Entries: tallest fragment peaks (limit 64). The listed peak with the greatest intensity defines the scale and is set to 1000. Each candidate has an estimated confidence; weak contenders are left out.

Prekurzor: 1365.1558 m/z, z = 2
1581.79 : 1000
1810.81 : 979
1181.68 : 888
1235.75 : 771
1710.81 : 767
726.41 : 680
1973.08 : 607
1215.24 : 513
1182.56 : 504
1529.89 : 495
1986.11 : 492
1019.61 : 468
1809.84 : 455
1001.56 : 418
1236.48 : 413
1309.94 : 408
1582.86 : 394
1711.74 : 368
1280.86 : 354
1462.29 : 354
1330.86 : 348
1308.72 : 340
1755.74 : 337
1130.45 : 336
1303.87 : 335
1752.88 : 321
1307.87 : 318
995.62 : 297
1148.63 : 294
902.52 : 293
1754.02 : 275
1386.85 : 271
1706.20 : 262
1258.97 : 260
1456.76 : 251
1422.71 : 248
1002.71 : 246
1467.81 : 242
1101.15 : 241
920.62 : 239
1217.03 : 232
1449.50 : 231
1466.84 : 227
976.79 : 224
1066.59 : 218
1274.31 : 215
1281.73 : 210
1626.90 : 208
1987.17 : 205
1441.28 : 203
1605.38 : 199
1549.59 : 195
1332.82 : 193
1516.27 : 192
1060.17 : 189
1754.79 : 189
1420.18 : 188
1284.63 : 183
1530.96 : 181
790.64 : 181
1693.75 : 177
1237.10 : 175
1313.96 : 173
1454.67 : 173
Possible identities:
#1 DVTQVLTYVEN(deam)GEVDAGLVYETDAK [0.80]
Neutral mass: 2728.297 Da
Assigned peaks: 726.41 y6; 995.62 y9; 1066.59 y10; 1181.68 y11; 1280.86 y12; 1466.84 y14; 1581.79 y15; 1710.81 y16; 1809.84 y17; 1973.08 y18; 1307.87 y24++; 920.62 b8; 1019.61 b9; 1148.63 b10; 1693.75 y16-NH3; 902.52 b8-H2O; 1001.56 b9-H2O; 1002.71 b9-H2O isotope; 1182.56 y11 isotope; 1281.73 y12 isotope; 1467.81 y14 isotope; 1582.86 y15 isotope; 1711.74 y16 isotope

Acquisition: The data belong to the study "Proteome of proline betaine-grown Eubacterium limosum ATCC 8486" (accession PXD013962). The sample was obtained from Eubacterium limosum. Recorded for this sample: strain: ATCC 8486; material: cells; medium: defined medium with 50 mM proline betaine; treatment: growth substrate proline betaine. The protease here was trypsin. Data acquired on Orbitrap Fusion. Low-resolution MS/MS; allow 0.5 m/z on fragment masses.